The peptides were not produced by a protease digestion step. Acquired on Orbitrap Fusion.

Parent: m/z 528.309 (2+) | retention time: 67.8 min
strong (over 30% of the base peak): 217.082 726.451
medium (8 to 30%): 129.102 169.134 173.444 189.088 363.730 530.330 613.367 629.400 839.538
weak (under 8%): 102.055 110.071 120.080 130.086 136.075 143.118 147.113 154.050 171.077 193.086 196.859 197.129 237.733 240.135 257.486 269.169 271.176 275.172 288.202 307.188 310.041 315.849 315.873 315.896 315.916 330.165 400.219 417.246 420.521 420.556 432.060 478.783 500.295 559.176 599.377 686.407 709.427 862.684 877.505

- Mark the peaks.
  102.06 imm(E)
169.13 internal PV-CO
189.09 a2
197.13 internal PV
217.08 b2
271.18 y2-NH3
288.20 y2
330.17 b3
363.73 y6 2+
400.22 y3-NH3
417.25 y3
530.33 y4
629.40 y5
709.43 y6-NH3
726.45 y6
839.54 y7

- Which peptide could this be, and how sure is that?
  SELPVLERI (prob. 99%)

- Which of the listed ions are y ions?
  y2, y3, y4, y5, y6 and y7.